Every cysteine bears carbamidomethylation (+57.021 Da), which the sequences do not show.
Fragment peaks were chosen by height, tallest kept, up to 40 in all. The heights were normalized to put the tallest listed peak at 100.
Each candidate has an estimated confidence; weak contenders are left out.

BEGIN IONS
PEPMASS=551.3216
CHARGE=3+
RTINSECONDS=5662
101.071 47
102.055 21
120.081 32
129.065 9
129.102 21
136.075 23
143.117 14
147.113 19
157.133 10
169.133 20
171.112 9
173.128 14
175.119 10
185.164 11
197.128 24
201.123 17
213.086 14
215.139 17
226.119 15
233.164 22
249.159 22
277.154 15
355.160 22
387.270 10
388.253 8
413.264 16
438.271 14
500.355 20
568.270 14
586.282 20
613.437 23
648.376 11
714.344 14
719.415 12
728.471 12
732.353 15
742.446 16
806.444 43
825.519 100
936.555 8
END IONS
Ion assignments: y7 (825.519); immonium Q (101.071); y5 (613.437); a1 (102.055); b6 (586.282); y4 (500.355); a2 (215.139); y7++ (413.264); b6-H2O (568.270); y6 (728.471); y1 (175.119); y3 (387.270); y8-NH3 (936.555)
Sequences that fit:
1) ELQSAGIQPDILVLR	90%
PTMs: none
Share of listed intensity explained: 41%
Cleavages seen: 7 of 14
Source protein: CTP synthase (pyrG, A0A6N2SFB1)
Location: 199-213
Organism: Bacteroides intestinalis
Order not fixed by the main ion series: E1-G6, I7-Q8, V13-L14
Looks chimeric with: LYTPQEISAM[+15.9949]ILQK (3+, m/z 550.96): y1 (147.113); b2 (277.154); y3 (388.253); y5 (648.376); y6 (719.415); b6 (732.353); y7 (806.444)

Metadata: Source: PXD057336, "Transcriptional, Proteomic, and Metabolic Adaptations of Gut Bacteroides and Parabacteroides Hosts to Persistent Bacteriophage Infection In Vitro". Proteins were cut into peptides with trypsin. Tandem mass spectra were obtained on Orbitrap Exploris 480 by means of HCD fragmentation.